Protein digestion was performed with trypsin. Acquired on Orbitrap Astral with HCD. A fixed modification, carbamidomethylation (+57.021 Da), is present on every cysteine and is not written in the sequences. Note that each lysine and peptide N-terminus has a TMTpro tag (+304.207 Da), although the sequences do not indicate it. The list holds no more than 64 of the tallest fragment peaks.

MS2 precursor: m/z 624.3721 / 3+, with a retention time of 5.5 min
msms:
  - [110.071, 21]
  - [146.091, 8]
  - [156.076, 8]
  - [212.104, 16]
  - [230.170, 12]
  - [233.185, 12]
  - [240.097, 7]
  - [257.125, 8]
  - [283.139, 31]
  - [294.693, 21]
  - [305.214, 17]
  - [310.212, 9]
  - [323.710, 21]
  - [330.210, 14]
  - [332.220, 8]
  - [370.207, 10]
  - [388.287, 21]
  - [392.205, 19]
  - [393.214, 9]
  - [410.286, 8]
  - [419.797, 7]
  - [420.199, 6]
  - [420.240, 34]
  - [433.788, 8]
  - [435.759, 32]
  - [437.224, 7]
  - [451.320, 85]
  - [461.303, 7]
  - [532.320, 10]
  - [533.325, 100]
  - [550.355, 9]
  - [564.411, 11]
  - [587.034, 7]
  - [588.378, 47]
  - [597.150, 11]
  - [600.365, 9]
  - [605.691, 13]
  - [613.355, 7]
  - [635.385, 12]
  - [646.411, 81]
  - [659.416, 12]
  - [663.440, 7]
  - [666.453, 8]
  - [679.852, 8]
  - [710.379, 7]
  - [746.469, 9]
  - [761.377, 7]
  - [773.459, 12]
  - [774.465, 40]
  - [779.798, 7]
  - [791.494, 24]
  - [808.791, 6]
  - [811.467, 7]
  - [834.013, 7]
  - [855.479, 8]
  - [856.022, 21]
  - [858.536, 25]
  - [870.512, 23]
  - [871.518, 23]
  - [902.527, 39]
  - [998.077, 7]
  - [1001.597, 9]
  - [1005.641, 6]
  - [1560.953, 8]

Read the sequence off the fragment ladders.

Precursor neutral mass is 1870.094 Da (m/z 624.3721, charge state 3+).

y-ion series, C-terminus onward, starting at 19.018 (water plus a proton):
y1 451.320: +432.302 = K(+304.21)
y2 588.378: +137.058 = H
y3 659.416: +71.038 = A
y4 773.459: +114.043 = N
y5 870.512: +97.053 = P
How far from the last y ion to MH+? 1000.59 = an unresolved gap

Stepping through the b ions from the N-terminus, beginning from a proton (1.007):
b1 420.240: +419.233 = D with the terminal +304.21
b2 533.325: +113.085 = L/I
b3 646.411: +113.086 = L/I
b4 774.465: +128.054 = Q
b5 902.527: +128.062 = Q
b6 1001.597: +99.070 = V

Match: DLLQQVPNAHK, calculated mass 1870.092 Da. The ladders do not distinguish L from I.

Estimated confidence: 99%
Annotated peaks: 533.325 b2+ | 451.320 y1+ | 646.411 b3+ | 588.378 y2+ | 774.465 b4+ | 902.527 b5+ | 420.240 b1+ | 435.759 y5++ | 283.139 int(PNA) | 871.518 y5+ 13C | 870.512 y5+ | 110.071 imm. H | 294.693 y2++ | 305.214 tag ion | 212.104 int(PN) | 330.210 y3++ | 773.459 y4+ | 659.416 y3+ | 370.207 int(LQQ) | 1001.597 b6+ | 746.469 a4+ | 257.125 int(QQ) | 613.355 y8++ | 420.199 int(PNAH)